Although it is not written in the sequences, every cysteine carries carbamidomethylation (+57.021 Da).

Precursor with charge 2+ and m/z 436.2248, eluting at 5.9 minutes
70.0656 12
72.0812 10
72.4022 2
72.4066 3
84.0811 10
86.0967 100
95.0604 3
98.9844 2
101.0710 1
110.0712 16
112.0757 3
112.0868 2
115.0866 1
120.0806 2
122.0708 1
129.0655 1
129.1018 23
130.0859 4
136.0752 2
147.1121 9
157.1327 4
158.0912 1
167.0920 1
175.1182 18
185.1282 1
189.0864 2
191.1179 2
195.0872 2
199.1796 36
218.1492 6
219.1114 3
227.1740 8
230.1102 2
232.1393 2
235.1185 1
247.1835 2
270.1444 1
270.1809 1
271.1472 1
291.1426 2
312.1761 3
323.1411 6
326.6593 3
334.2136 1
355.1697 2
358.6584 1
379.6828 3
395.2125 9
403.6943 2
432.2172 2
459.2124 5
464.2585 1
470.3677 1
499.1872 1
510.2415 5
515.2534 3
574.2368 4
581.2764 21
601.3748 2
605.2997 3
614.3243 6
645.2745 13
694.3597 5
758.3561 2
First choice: LLADM[Oxidation]HR
Reliability: 0.99
Modifications: oxidation on M5; Molecular formula: C36H62N12O11S; Calculated monoisotopic mass: 870.4382 Da; Precursor mass error: -3.6 ppm; Explained intensity: 65%; Cleavages seen: 6 of 6; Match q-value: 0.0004; Protein match: Peroxiredoxin (bcp2, A0A0K2GIB3); Residues: 96-102; Taxon: Nitrospira moscoviensis
Explained peaks: 86.0967: immonium L/I, 110.0712: immonium H, 112.0868: immonium R-NH3, 157.1327: int LA-CO, 158.0912: y1-NH3, 175.1182: y1, 185.1282: int LA, 199.1796: a2, 227.1740: b2, 291.1426: y5-CH4SO++, 312.1761: y2, 323.1411: y5++, 379.6828: y6++, 395.2125: y3-CH4SO, 459.2124: y3, 510.2415: y4-CH4SO, 574.2368: y4, 581.2764: y5-CH4SO, 645.2745: y5, 694.3597: y6-CH4SO, 758.3561: y6

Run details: Material from Nitrospira moscoviensis was analysed. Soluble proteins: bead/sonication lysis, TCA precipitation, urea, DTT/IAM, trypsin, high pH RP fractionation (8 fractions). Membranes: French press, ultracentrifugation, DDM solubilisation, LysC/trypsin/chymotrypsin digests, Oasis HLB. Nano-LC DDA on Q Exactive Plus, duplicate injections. Experimental condition: run type: fraction series; strain: M-1; genome: NZ_CP011801.1; material: cells; medium: NOB mineral salts medium with nitrite; setting: membrane bioreactor, steady state; extract: soluble protein fraction, high pH reversed-phase fractionated; fraction: high pH fraction 3. The proteins underwent trypsin digestion.